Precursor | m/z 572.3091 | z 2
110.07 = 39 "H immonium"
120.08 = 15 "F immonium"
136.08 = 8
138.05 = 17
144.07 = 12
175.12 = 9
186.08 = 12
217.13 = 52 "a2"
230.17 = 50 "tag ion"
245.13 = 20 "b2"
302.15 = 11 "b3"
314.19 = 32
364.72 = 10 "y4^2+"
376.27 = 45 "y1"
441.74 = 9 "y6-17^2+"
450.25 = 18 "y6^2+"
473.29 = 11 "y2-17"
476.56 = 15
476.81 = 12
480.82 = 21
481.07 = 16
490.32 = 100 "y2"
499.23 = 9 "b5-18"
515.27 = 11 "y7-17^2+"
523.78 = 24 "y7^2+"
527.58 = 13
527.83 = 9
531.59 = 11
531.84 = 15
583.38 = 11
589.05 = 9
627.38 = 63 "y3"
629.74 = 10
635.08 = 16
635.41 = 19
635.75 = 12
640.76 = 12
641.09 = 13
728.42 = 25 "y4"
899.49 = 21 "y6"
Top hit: PFGNTHNK(tmt) [confident]
Modifications: a TMT 6/10/11-plex tag on K8
Chemical formula: C48[13C]4H79N14[15N]O14
Error: +0.1 ppm
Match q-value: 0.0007
Protein match: Creatine kinase M-type (Ckm, P07310)
Species: Mus musculus
Observed mass: 1142.604 Da
Residues whose order the peaks leave open: none

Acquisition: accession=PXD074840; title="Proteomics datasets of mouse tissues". Organism of origin: Mus musculus. Recorded for this sample: strain: C57BL/6N; sex: male and female mixed in TMT set. Protease: trypsin. The instrument in this experiment was Orbitrap Exploris 240; ions were fragmented by HCD.